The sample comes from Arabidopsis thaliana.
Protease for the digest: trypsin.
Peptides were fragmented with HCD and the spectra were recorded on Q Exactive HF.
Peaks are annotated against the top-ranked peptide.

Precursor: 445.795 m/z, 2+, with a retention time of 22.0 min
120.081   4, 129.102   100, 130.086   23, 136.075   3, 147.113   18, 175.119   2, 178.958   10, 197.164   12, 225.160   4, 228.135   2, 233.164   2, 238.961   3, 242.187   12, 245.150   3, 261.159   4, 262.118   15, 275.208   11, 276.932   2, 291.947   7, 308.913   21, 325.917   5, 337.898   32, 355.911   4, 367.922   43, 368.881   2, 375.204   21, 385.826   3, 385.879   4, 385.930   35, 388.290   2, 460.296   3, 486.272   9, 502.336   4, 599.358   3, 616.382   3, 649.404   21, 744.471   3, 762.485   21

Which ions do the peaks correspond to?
{"y1": 147.113, "y2": 275.208, "y3": 388.290, "y4": 502.336, "y5": 649.404, "y6": 762.485, "b2": 242.187, "b5": 616.382, "b6": 744.471, "y1-18": 129.102, "y1-17": 130.086, "b2-17": 225.160, "b4-17": 486.272, "b5-17": 599.358, "internal LFN": 375.204, "imm(F)": 120.081}

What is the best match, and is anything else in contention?
KLFNLKK
Confidence: 0.99
Competing matches: none found

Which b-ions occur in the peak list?
b2, b5 and b6.